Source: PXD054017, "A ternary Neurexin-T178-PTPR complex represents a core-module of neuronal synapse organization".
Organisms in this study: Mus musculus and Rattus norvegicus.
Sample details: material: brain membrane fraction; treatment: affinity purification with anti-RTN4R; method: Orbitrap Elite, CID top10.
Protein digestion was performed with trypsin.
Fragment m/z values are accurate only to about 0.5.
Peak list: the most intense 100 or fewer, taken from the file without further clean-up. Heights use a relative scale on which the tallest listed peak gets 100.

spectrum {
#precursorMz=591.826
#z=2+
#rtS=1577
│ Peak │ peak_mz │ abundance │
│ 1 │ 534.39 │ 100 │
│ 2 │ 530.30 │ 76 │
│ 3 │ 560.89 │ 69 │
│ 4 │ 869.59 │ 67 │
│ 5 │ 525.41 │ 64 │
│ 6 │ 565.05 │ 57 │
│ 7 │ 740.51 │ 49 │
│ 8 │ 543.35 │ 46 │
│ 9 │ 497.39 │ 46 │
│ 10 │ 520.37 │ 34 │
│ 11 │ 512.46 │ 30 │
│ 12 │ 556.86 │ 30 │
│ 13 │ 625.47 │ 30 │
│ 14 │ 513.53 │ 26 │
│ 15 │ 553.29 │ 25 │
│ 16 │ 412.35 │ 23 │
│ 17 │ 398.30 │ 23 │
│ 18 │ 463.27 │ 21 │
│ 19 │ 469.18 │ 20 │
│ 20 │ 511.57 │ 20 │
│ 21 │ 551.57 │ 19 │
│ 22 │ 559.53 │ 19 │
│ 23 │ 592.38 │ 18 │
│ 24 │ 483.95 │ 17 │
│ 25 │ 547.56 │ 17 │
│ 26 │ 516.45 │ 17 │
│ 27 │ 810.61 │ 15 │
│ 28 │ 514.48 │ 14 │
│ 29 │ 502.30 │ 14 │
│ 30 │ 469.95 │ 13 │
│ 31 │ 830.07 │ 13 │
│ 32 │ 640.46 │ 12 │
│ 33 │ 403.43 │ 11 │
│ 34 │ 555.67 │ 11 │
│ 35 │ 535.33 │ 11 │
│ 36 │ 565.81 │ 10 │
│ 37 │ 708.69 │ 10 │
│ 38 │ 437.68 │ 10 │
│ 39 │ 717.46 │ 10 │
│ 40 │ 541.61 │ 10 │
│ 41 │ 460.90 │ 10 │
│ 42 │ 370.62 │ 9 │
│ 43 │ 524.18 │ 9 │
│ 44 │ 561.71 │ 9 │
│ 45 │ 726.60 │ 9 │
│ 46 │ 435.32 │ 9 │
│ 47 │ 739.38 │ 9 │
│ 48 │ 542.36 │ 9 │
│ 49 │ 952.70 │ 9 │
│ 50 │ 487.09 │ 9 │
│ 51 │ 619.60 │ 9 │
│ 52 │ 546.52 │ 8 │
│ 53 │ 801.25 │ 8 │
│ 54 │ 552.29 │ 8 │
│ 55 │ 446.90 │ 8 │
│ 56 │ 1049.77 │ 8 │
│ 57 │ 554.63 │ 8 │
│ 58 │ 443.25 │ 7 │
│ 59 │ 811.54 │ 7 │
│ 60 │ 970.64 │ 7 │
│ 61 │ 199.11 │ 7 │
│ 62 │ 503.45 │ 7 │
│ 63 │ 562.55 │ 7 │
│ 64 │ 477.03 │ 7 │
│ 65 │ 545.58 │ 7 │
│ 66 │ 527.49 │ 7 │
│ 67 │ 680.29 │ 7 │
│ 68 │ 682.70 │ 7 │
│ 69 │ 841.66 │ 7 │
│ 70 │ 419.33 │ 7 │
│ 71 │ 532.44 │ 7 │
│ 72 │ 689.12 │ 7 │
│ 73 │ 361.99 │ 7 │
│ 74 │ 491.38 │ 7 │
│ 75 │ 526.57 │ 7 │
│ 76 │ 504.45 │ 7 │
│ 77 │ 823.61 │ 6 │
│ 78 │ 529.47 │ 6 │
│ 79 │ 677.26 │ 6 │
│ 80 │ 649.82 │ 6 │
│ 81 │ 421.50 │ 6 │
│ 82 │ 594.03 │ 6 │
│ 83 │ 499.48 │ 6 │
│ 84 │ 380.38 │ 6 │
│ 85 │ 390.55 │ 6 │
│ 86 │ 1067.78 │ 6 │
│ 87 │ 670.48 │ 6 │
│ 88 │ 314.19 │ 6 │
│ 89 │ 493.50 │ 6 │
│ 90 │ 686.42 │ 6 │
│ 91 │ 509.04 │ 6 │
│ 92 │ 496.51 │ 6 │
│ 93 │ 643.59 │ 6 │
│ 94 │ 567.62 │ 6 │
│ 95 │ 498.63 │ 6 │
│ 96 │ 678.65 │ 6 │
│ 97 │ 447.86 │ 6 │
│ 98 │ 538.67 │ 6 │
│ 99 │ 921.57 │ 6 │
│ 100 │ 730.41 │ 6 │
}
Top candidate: RIQVKDEPTP
Confidence in the match: 0.99
Mods: none; Monoisotopic mass: 1181.6404 Da; Matched intensity: 24%; From protein: Dehydrogenase/reductase SDR family member 13 (Dhrs13, Q5SS80); Species: Mus musculus; Measured neutral mass: 1181.637 Da; Stretches of unproven order: R1-Q3
Marked peaks:
y2-H2O	199.11
y3	314.19
b3-H2O	380.38
b3	398.30
b7(2+)	435.32
y4	443.25
b8(2+)	483.95
b4	497.39
b9(2+)	534.39
b5	625.47
y6	686.42
b6	740.51
b7	869.59
b9	1067.78